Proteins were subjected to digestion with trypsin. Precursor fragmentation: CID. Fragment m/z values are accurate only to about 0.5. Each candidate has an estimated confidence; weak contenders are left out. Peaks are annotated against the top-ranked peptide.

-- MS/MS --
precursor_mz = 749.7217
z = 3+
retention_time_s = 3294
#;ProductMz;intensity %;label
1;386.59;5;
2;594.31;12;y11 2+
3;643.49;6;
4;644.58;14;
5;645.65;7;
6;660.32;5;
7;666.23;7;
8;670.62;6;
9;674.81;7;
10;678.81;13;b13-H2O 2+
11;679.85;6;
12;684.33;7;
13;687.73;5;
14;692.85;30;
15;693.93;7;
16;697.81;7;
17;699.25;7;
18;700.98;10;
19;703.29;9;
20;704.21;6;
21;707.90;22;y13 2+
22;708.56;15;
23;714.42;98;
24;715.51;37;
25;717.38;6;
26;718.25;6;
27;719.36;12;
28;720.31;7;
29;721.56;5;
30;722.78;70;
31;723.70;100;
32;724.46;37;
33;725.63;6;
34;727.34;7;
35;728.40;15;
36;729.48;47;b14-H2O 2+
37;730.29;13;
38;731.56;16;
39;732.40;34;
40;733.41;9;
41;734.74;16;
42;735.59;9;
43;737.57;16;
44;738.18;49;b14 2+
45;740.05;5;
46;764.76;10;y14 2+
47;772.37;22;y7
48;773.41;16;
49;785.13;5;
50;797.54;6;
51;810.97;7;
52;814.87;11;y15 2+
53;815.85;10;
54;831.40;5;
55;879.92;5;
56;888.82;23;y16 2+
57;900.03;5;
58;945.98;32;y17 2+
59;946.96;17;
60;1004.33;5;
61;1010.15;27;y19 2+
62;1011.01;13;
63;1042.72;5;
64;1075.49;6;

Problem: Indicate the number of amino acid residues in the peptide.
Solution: Its length is 21 residues.

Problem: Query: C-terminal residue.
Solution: Lysine, K.

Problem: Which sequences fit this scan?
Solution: EVGADFTIQVGKETPQEIASK
Estimated probability: 0.99
Alternative assignments: none in contention